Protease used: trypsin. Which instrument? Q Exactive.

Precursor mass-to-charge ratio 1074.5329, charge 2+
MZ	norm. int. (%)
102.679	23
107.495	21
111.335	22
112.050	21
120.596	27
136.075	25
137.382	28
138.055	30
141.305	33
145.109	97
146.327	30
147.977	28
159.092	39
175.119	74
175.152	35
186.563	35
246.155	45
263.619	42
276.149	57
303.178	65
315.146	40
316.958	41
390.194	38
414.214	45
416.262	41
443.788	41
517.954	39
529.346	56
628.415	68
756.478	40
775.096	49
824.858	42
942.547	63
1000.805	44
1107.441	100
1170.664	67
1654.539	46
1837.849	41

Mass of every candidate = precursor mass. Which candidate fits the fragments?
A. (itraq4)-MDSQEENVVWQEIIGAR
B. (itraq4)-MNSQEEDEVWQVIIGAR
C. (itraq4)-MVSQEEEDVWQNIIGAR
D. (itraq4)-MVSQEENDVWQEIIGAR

Option B, (itraq4)-MNSQEEDEVWQVIIGAR. Looking at matched b and y ions, we get 7 for A, 12 for B, 6 for C and 6 for D.

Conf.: 0.99
Interpreted peaks: 145.109 is whole tag, 159.092 is imm. W, 175.119 is y1, 246.155 is y2, 276.149 is b1, 303.178 is y3, 315.146 is int WQ, 390.194 is b2, 414.214 is int VWQ, 416.262 is y4, 529.346 is y5, 628.415 is y6, 756.478 is y7, 942.547 is y8, 1107.441 is b8, 1170.664 is y10